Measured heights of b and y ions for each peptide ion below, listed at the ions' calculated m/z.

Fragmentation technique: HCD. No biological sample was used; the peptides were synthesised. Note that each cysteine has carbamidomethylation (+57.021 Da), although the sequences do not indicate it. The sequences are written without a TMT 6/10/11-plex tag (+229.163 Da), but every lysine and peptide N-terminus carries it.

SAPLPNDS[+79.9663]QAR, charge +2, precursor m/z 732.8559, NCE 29
175.119 619 y1+
246.156 130 y2+
317.202 420 b1+
374.215 380 y3+
388.239 999 b2+
541.213 330 y4+
598.376 959 b4+
867.336 270 y7+
924.499 430 b7+
1077.472 140 y9+
1148.510 100 y10+

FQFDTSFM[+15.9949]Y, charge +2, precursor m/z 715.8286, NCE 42
182.081 40 y1+
329.117 100 y2+
377.239 330 b1+
476.185 10 y3+
505.297 709 b2+
652.366 320 b3+
767.393 999 b4+
868.440 310 b5+
955.472 340 b6+
1102.541 20 b7+

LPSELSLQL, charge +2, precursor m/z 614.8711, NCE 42
132.102 110 y1+
260.160 60 y2+
343.254 869 b1+
440.307 30 b2+
527.339 190 b3+
656.382 999 b4+
769.466 290 b5+
856.498 320 b6+
969.582 20 b7+

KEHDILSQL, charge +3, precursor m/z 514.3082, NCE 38
132.102 40 y1+
358.739 20 b2++
427.268 50 b3++
484.782 999 b4++
541.324 320 b5++
597.866 130 b6++
641.382 40 b7++
705.411 10 b8++

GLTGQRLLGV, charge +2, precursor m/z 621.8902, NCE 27
175.108 133 y2+
287.192 233 b1+
288.192 166 y3+
400.276 633 b2+
401.276 100 y4+
421.756 666 b6++
422.256 200 y8++
478.298 333 b7++
478.798 133 y9++
501.323 233 b3+
534.840 999 b8++
557.377 67 y5+
558.345 67 b4+
563.351 466 b9++
686.403 67 b5+
742.457 100 y7+
843.505 133 y8+
956.589 33 y9+

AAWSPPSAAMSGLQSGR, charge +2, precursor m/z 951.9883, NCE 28
175.119 25 y1+
301.207 212 b1+
319.172 37 y3+
372.244 387 b2+
447.231 25 y4+
558.324 437 b3+
629.814 175 y13++
645.356 999 b4+
704.369 50 y7+
835.409 25 y8+
906.446 50 y9+
977.483 37 y10+
997.530 37 b8+
1064.515 37 y11+
1068.568 62 b9+
1161.568 87 y12+
1199.608 50 b10+
1258.621 812 y13+
1343.661 25 b12+
1345.653 350 y14+
1456.746 25 b13+
1531.732 137 y15+
1602.769 87 y16+

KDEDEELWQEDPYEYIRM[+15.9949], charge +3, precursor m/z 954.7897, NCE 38
166.053 10 y1+
294.218 20 b1++
322.154 30 y2+
351.731 230 b2++
416.252 70 b3++
435.238 20 y3+
473.766 559 b4++
494.234 10 y7++
538.287 300 b5++
587.428 40 b1+
598.302 40 y4+
602.809 999 b6++
659.351 470 b7++
702.455 70 b2+
727.344 20 y5+
752.390 80 b8++
816.419 60 b9++
831.498 20 b3+
880.941 20 b10++
890.408 20 y6+
938.454 80 b11++
946.525 90 b4+
987.460 110 y7+
1075.567 40 b5+
1102.487 20 y8+
1204.610 140 b6+
1231.530 20 y9+
1317.694 80 b7+

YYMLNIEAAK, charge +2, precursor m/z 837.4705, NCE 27
376.276 999 y1+
393.234 859 b1+
447.313 490 y2+
518.350 939 y3+
556.297 689 b2+
647.393 919 y4+
687.337 699 b3+
760.477 300 y5+
874.520 480 y6+
914.464 490 b5+
987.604 350 y7+
1027.548 450 b6+
1118.644 350 y8+
1156.591 380 b7+
1281.707 300 y9+
1298.665 200 b9+